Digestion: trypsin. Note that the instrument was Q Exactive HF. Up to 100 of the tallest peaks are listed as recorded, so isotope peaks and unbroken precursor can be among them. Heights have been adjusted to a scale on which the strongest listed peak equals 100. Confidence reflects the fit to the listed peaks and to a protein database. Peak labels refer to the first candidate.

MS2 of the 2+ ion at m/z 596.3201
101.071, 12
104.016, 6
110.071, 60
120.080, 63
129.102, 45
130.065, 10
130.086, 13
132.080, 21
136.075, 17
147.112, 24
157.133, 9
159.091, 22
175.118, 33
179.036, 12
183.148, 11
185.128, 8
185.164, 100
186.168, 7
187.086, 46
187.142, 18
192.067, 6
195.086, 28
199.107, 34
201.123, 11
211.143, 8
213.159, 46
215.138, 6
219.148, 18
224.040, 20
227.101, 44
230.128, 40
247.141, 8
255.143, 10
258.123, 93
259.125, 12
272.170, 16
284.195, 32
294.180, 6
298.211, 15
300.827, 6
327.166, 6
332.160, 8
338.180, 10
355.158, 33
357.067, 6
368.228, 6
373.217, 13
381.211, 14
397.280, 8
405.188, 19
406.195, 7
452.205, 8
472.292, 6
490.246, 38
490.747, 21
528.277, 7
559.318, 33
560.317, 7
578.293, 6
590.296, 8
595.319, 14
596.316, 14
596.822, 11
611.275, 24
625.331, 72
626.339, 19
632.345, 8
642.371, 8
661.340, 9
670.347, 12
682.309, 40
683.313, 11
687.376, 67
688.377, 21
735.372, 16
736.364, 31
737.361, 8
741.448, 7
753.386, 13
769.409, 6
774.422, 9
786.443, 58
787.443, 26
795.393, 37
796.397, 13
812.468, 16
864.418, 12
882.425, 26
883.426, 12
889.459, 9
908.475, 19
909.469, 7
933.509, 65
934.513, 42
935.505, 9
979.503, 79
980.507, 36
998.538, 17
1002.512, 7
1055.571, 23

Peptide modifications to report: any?
None to report.

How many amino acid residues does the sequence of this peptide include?
Length: 10 residues.

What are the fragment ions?
ion	m/z
a2	185.164
y5	625.331
Imm-F	120.080
b2	213.159
y1-H2O	129.102
y8++	490.246
internal PEQ	355.158
y6-NH3	736.364
y7	882.425
y1	147.112
y8++ 13C	490.747
y5 13C	626.339
y6-H2O	735.372
y3	381.211
y6	753.386
y1-NH3	130.086
y7-H2O	864.418
Imm-Q	101.071
y7 13C	883.426
y6-NH3 13C	737.361
internal PFS	332.160
y4	528.277
a2 13C	186.168
y2	294.180

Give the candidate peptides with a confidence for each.
LVPEQPFSFK [very likely]

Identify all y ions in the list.
y1, y2, y3, y4, y5, y6, y7 and y8.

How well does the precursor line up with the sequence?
A theoretical m/z of 596.3241 puts the error at -6.6 ppm.

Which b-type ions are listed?
b2.

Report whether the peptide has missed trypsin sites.
No missed sites.